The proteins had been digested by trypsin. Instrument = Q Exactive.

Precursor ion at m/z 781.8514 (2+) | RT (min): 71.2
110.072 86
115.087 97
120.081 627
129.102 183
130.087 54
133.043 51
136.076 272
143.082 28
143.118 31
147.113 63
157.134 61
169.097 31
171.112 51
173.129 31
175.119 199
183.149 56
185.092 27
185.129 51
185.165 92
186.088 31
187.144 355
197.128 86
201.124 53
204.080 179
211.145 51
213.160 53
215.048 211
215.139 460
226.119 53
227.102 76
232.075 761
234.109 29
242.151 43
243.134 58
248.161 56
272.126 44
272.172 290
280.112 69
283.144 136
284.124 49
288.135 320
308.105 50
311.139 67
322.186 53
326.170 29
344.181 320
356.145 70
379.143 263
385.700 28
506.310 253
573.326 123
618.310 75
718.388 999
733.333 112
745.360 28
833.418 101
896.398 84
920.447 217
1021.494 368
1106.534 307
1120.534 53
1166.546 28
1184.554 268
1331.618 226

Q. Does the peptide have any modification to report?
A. Reportable modification: yes; carbamidomethylation on C2.

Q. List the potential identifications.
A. AC[Carbamidomethyl]FYTSDPDALFR
Chance of being right: 99%

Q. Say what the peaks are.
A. 175.119 y1, 322.186 y2, 506.310 y4, 718.388 y6, 833.418 y7, 920.447 y8, 1021.494 y9, 1184.554 y10, 1331.618 y11, 232.075 b2, 379.143 b3, 1166.546 y10-H2O, 204.080 a2, 157.134 int AL-CO, 185.129 int AL, 280.112 int C[Carbamidomethyl]F-CO, 283.144 int FY-CO, 284.124 int PDA, 308.105 int C[Carbamidomethyl]F, 311.139 int FY, 120.081 imm F, 133.043 imm C(cam), 136.076 imm Y
Likely co-fragmented peptide: TLELPLYDGDVEAK (2+), giving 147.113 y1, 215.139 b2, 344.181 b3, 618.310 y6, 733.333 y7, 896.398 y8, 1106.534 y10